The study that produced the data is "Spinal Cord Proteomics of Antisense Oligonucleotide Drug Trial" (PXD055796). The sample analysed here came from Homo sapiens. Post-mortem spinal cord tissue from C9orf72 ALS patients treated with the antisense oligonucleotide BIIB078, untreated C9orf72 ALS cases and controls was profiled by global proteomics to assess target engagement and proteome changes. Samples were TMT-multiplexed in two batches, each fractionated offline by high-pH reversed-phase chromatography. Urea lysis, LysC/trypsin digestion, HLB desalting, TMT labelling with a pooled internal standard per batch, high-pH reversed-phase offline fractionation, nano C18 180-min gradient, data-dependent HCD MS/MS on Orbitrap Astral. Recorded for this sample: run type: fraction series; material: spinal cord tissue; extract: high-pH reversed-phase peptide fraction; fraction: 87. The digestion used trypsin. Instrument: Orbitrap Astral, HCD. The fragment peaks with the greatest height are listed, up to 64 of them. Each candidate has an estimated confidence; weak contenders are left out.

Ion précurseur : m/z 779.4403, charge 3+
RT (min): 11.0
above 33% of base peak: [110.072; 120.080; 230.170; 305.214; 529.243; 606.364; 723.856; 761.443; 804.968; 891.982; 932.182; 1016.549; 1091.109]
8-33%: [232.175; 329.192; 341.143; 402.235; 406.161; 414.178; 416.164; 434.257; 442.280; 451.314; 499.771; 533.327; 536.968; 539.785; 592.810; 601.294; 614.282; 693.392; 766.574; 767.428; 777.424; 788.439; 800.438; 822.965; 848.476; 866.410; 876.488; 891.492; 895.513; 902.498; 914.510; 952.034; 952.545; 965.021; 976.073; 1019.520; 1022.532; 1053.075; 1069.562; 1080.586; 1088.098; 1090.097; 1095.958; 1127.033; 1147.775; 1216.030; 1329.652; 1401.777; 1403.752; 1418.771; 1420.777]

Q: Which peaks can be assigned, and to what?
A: 761.443: b4, 305.214: tag ion, 434.257: b1, 891.492: b10^2, 533.327: b2, 329.192: y3, 788.439: y11^2, 902.498: y13^2, 442.280: y4, 914.510: y8, 777.424: b8^2, 952.034: y14^2

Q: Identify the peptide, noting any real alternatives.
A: (+304.21)-EVLDK(+304.21)NDMVELLGPR (secure)

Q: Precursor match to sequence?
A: The calculated m/z comes out at 779.4428, for an error of -3.2 ppm.

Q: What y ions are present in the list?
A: y3, y4, y8, y11, y13 and y14.